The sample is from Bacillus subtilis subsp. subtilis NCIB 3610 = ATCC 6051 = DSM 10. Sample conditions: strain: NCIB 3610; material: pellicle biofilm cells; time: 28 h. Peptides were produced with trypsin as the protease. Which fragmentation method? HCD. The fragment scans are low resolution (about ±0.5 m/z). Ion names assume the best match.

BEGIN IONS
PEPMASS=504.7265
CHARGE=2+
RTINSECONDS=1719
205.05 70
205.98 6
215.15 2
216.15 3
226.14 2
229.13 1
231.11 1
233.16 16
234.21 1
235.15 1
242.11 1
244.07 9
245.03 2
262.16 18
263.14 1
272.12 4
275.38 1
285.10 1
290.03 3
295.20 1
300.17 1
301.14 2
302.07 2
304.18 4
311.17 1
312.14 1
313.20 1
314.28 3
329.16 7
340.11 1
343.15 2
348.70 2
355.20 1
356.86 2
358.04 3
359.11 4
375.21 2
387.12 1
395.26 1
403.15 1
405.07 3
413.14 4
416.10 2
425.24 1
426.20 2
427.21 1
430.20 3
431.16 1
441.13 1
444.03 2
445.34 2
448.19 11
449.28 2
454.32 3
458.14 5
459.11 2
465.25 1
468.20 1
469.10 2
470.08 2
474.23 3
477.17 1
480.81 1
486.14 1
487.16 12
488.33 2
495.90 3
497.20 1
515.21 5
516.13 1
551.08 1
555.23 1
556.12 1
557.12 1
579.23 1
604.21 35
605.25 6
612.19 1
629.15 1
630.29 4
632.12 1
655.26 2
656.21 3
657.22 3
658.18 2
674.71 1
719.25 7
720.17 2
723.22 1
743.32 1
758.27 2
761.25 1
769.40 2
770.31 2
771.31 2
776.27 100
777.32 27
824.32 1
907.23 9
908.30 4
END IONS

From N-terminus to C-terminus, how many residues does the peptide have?
Residues: 9.

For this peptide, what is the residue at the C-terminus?
K, that is, lysine.

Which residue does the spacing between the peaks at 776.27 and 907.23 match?
A gap of 130.96 fits methionine (M), residue mass 131.04.

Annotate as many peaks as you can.
262.16: y2 +DK; 448.19: y3 +W; 604.21: y5 +VG; 776.27: y7 +GD; 907.23: y8 +M; 454.32: y8(2+); 233.16: b2 +TM; 290.03: b3 +G; 405.07: b4 +D; 430.20: y3-H2O; 487.16: y4-H2O; 272.12: b3-H2O; 205.05: a2; 244.07: y2-H2O or y4-H2O(2+); 449.28: y3 iso1; 488.33: y4-H2O iso1; 605.25: y5 iso1; 777.32: y7 iso1; 908.30: y8 iso1

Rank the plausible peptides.
* TMGDVGWDK - confident, 99%